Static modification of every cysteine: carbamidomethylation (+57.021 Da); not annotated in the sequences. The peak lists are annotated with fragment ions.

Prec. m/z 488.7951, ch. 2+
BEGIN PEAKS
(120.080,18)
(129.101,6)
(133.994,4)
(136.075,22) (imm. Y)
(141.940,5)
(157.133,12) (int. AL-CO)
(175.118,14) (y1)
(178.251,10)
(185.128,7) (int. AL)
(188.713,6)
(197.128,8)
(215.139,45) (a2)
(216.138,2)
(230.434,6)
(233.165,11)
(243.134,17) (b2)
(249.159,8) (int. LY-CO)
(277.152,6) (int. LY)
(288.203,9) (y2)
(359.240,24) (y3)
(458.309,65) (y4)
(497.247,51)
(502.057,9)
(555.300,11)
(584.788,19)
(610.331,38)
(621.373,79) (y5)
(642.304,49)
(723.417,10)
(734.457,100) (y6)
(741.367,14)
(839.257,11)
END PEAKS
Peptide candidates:
1. ELLYVALR (confidence 99%)
Elemental formula: C46H77N11O12; Error: +0.3 ppm; Explained intensity: 59%; Cleavages seen: 6 of 7

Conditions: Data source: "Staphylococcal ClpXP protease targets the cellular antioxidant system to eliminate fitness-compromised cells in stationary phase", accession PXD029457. Taxon: Staphylococcus aureus. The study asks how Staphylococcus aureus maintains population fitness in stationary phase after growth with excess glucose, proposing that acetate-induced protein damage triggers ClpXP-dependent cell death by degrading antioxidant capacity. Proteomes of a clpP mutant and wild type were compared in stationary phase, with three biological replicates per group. Digested with trypsin. The mass spectrometer used for acquisition was Orbitrap Fusion Lumos.